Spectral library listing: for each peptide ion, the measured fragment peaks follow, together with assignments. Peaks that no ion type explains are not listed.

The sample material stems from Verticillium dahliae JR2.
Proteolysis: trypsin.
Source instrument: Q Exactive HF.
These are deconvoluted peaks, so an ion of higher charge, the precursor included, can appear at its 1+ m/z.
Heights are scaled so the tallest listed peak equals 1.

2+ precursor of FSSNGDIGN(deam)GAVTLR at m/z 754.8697
788.427 1.00 y8
616.379 0.46 y6
120.081 0.39 imm F
901.513 0.33 y9
731.405 0.23 y7
207.113 0.18 a2
1073.556 0.15 y11
175.119 0.15 y1
235.108 0.15 b2
389.251 0.14 y3
217.097 0.13 b2-H2O
1016.539 0.11 y10
374.130 0.09 int SNGD
304.129 0.08 b3-H2O
287.101 0.07 int NGD
202.082 0.07 int SN
591.204 0.06 b6-NH3
288.204 0.05 y2
172.072 0.05 int NG
559.358 0.04 y5
608.231 0.04 b6
215.139 0.04 int TL
1187.600 0.04 y12
259.104 0.02 int SNG
Confidence: firm

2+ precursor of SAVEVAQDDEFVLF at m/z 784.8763
120.081 1.00 imm F
279.171 0.71 y2
387.188 0.33 b4
166.086 0.32 y1
1044.448 0.29 b10
486.255 0.23 b5
258.145 0.22 b3
369.177 0.16 b4-H2O
229.118 0.14 int VE
557.292 0.14 b6
159.077 0.13 b2
185.165 0.12 int VL-CO
468.247 0.11 b5-H2O
213.159 0.11 int VL
507.172 0.11 int DDEF
360.104 0.10 int DDE
488.164 0.09 int QDDE
328.186 0.08 int VEV
685.354 0.06 b7
200.105 0.06 int AQ
392.148 0.06 int DEF
300.158 0.06 int AVE
539.285 0.06 b6-H2O
131.082 0.06 a2
430.159 0.05 int AQDD
915.409 0.05 b9
171.114 0.05 int AV
240.136 0.05 b3-H2O
Confidence: firm